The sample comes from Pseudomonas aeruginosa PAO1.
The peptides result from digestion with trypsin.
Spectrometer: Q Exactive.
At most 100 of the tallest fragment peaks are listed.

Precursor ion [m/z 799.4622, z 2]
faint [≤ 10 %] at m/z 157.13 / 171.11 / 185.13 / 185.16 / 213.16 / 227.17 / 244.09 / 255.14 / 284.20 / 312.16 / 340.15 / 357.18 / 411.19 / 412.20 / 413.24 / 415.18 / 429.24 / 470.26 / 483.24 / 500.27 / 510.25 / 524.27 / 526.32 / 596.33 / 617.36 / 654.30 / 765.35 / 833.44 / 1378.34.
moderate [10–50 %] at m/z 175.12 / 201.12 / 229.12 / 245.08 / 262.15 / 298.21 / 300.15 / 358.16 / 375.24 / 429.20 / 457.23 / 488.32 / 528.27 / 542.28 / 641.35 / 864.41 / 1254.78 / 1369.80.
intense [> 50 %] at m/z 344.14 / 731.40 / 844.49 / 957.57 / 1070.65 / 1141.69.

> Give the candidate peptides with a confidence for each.
VEDIALLLNELISR
Estimated confidence: 0.99
Alternative assignments: none

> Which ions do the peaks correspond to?
- int IA-CO, 157.13
- y1, 175.12
- int IA, 185.13
- a2, 201.12
- int LL, 227.17
- b2, 229.12
- int NE, 244.09
- int ED, 245.08
- y2, 262.15
- int IAL, 298.21
- int DIA, 300.15
- int EDI-H2O, 340.15
- b3, 344.14
- int LNE, 357.18
- int EDI, 358.16
- y3, 375.24
- int DIAL, 413.24
- int EDIA, 429.20
- b4, 457.23
- int LLNE, 470.26
- y4, 488.32
- a5, 500.27
- b5-H2O, 510.25
- b5, 528.27
- y5, 617.36
- b6, 641.35
- y6, 731.40
- y7, 844.49
- y8, 957.57
- y9, 1070.65
- y10, 1141.69
- y11, 1254.78
- y12, 1369.80

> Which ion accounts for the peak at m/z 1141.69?
The ion y10 accounts for m/z 1141.69: the last 10 residues (ALLLNELISR), charge 1+.

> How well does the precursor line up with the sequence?
A theoretical m/z of 799.4616 puts the error at +0.7 ppm.